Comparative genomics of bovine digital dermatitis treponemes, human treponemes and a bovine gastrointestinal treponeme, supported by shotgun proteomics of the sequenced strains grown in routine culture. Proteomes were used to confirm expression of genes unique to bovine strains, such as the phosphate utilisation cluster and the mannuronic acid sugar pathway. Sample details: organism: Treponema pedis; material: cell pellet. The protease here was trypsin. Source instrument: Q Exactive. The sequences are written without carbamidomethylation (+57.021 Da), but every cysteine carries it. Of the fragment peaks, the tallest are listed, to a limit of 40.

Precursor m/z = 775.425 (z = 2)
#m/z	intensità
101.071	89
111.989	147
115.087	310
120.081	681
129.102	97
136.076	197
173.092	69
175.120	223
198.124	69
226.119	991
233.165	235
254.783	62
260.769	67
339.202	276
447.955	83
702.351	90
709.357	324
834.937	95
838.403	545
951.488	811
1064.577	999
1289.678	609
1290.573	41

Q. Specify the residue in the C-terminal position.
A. R = arginine.

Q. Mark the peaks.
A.
mz,ion
175.12,y1
709.36,y6
838.40,y7
951.49,y8
1064.58,y9
1289.68,y11
233.17,a2
198.12,internal PQ-CO
226.12,internal PQ
339.20,internal LPQ
101.07,imm Q
120.08,imm F
136.08,imm Y

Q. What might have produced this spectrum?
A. FLPQLIENLSYGR (0.99)

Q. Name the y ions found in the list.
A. y1, y6, y7, y8, y9 and y11.

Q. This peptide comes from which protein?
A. Cytidyltransferase-like protein (TPE_2229, S6A1I6, Treponema pedis), residues 541 to 553.